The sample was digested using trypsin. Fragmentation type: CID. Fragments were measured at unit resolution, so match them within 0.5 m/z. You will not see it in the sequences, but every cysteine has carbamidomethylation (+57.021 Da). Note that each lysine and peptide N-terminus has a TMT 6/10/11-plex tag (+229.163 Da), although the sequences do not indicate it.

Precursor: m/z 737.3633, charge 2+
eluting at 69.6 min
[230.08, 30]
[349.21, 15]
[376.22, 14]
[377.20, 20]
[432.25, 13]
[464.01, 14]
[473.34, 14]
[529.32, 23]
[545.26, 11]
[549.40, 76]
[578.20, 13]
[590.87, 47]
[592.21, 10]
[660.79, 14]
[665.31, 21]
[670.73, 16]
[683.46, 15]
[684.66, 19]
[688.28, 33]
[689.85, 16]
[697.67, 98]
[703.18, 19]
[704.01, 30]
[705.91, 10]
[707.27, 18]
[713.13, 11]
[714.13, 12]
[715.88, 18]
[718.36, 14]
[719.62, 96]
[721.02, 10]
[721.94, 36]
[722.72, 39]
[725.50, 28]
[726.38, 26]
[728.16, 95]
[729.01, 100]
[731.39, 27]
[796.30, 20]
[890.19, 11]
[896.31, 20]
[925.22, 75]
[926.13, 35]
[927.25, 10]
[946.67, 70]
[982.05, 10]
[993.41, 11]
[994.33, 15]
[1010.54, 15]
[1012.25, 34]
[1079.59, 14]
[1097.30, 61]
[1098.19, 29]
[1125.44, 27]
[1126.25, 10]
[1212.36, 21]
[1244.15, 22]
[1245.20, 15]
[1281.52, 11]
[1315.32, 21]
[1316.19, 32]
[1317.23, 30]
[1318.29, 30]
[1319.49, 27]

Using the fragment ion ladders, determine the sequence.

The precursor at m/z 737.3633 with charge 2+ has a neutral mass of 1472.712 Da.

Series: y; read from: C-terminus; start: water plus a proton (19.018):
y(n) 896.31: +877.29 = unidentified residues
y(n) 1010.54: +114.23 = N
y(n) 1097.30: +86.76 = S
What is left from the last y ion to MH+: 376.42 = F with the terminal +229.16

b ladder (N-terminus first), start = proton (1.007):
b1 377.20: +376.19 = F with the terminal +229.16
b2 464.01: +86.81 = S
b3 578.20: +114.19 = N
b4 665.31: +87.11 = S
b5 796.30: +130.99 = M
b6 925.22: +128.92 = E
b7 1012.25: +87.03 = S
b8 1125.44: +113.19 = L/I
b9 1212.36: +86.92 = S
From the last b ion to the whole peptide (MH+ - H2O): 243.35 = perhaps D + Q, or E + N, or G + W, or R + S (order unknown)

Putting the steps together: FSNSMESLS[243.35]. This is not a full sequence. Each L may be isoleucine.

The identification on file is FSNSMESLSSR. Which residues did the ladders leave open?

243.35: SR, 243.133 by calculation
Peptide mass: 1472.713 Da (calculated).

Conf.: 99%
Fragment ions:
* 349.21 = y_3 or a_1
* 377.20 = b_1
* 464.01 = b_2
* 549.40 = y_10++ or y_5
* 578.20 = b_3
* 665.31 = b_4
* 728.16 = precursor-H2O++
* 729.01 = precursor-NH3++
* 796.30 = b_5
* 896.31 = y_8
* 925.22 = b_6
* 926.13 = b_6 iso1
* 994.33 = b_7-H2O
* 1010.54 = y_9
* 1012.25 = b_7
* 1097.30 = y_10
* 1098.19 = y_10 iso1
* 1125.44 = b_8
* 1126.25 = b_8 iso1
* 1212.36 = b_9
* 1281.52 = b_10-H2O